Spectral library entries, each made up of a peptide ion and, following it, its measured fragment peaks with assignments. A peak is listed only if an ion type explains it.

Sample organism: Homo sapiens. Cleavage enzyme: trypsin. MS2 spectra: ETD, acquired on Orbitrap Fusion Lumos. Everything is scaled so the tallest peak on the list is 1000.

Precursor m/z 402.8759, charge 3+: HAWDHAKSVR
155.092, 466 "c(1)"; 159.100, 785 "z(1)"; 175.119, 230 "y(1)"; 226.129, 83 "c(2)"; 258.168, 173 "z(2)"; 345.200, 169 "z(3)"; 412.209, 788 "c(3)"; 473.295, 554 "z(4)"; 527.236, 916 "c(4)"; 544.333, 303 "z(5)";
664.294, 248 "c(5)"; 681.391, 892 "z(6)"; 697.411, 265 "y(6)"; 735.332, 561 "c(6)"; 796.418, 719 "z(7)"; 863.427, 158 "c(7)"; 950.460, 124 "c(8)"; 982.496, 113 "z(8)"; 983.504, 158 "z(8)+H"; 1049.526, 1000 "c(9)";
1053.534, 489 "z(9)"
Confidence in the match: 99%

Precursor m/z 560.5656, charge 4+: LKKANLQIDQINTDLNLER
159.100, 747 "z(1)"; 259.213, 401 "c(2)"; 288.143, 217 "z(2)"; 401.228, 317 "z(3)"; 521.324, 480 "c(9)^2"; 572.388, 226 "c(5)"; 685.471, 460 "c(6)"; 749.439, 371 "c(13)^2"; 749.941, 463 "c(13)^2 13C"; 844.427, 234 "z(7)";
863.496, 289 "c(15)^2"; 991.528, 205 "z(17)^2"; 992.026, 333 "z(17)^2 13C"; 1041.579, 672 "c(18)^2"; 1042.083, 1000 "c(18)^2 13C"; 1071.555, 317 "z(9)"; 1199.614, 777 "z(10)"; 1314.641, 221 "z(11)"
Confidence in the match: 99%